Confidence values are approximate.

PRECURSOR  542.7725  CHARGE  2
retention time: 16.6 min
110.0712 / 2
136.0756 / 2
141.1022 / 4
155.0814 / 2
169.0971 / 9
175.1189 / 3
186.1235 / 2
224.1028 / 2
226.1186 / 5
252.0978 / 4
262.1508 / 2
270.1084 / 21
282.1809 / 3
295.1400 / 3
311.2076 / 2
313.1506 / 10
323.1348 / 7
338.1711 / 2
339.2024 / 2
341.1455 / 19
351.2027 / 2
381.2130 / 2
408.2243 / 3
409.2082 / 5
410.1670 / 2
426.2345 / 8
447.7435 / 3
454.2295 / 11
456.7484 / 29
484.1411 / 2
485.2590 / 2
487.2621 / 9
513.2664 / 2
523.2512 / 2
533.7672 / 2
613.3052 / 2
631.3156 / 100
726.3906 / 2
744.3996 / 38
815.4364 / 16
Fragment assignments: 175.12: y1 +R | 262.15: y2 +S | 487.26: y4 +PQ | 631.32: y6 +SG | 744.40: y7 +L | 815.44: y8 +A | 408.22: y8^2 | 456.75: y9^2 +P | 485.26: y10^2 +G | 270.11: b3 +DGP | 341.15: b4 +A | 454.23: b5 +L | 613.31: y6-H2O | 726.39: y7-H2O | 447.74: y9-H2O^2 | 252.10: b3-H2O | 323.13: b4-H2O | 523.25: b6-H2O | 313.15: a4 | 426.23: a5 | 533.77: parent-H2O^2 | 141.10: internal PA-CO | 155.08: internal GP | 169.10: internal PA | 226.12: internal PQ | 282.18: internal PAL | 339.20: internal GPAL
Top hit: DGPALSGPQSR (very high, 99%)
Formula: C44H73N15O17; Calculated monoisotopic mass: 1083.5309 Da; Mass error: -0.4 ppm; Explained intensity: 91%; Bonds covered: 8 of 10; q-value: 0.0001; Neutral mass: 1083.530 Da; Order not shown by the fragments: S6-G7, P8-Q9

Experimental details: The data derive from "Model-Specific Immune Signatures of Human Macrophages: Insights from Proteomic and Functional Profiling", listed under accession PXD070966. Taxonomy: Homo sapiens. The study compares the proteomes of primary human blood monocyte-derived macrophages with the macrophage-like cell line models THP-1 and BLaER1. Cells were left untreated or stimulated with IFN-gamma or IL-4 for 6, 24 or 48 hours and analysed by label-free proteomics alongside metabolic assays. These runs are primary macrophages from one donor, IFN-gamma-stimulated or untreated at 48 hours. Experimental condition: material: PBMC-derived macrophages; treatment: IFN-gamma; dose: 10 ng/mL; time: 48 h; medium: RPMI-1640 with 5% human serum and M-CSF. For digestion, trypsin was used. These are HCD spectra acquired on Orbitrap Exploris 480.